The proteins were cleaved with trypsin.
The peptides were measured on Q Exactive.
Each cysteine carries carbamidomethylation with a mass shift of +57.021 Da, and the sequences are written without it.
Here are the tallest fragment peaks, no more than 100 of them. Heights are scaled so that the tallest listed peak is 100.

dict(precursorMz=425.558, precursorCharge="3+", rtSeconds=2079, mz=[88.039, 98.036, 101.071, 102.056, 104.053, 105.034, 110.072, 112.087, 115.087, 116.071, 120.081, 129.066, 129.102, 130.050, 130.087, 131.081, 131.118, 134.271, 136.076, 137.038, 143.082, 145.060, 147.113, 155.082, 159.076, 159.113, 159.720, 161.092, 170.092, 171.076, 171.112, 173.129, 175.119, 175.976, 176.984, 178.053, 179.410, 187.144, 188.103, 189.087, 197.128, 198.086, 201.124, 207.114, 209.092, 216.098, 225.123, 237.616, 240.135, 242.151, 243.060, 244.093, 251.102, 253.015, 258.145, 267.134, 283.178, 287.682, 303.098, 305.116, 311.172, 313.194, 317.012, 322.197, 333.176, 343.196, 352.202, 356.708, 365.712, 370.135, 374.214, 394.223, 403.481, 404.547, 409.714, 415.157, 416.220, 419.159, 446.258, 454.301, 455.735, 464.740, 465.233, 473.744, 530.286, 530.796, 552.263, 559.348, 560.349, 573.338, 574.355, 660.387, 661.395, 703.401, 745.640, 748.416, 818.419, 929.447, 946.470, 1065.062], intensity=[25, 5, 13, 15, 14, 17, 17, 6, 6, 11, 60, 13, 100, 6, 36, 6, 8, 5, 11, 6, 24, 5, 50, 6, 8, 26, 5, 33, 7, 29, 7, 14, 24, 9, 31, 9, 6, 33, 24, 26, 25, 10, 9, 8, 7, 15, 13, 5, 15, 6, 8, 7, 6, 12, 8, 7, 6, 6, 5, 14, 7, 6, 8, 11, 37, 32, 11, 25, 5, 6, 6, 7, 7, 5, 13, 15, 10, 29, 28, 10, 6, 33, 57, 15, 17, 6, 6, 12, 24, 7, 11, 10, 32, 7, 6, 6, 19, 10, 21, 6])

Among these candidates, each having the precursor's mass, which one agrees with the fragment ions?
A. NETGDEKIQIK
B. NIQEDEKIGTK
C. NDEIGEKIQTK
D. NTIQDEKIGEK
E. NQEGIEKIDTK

D fits best.

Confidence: 99%
Annotated peaks: y1 (147.113) | y3 (333.176) | y4 (446.258) | y5 (574.355) | y5(2+) (287.682) | y6 (703.401) | y6(2+) (352.202) | y7 (818.419) | y7(2+) (409.714) | y8 (946.470) | y8(2+) (473.744) | y9(2+) (530.286) | b2 (216.098) | y1-H2O (129.102) | y1-NH3 (130.087) | y2-H2O (258.145) | y6-H2O(2+) (343.196) | y8-NH3 (929.447) | y8-H2O(2+) (464.740) | y8-NH3(2+) (465.233) | b2-H2O (198.086) | b3-H2O (311.172) | a2 (188.103) | imm. D (88.039) | imm. Q (101.071) | imm. E (102.056)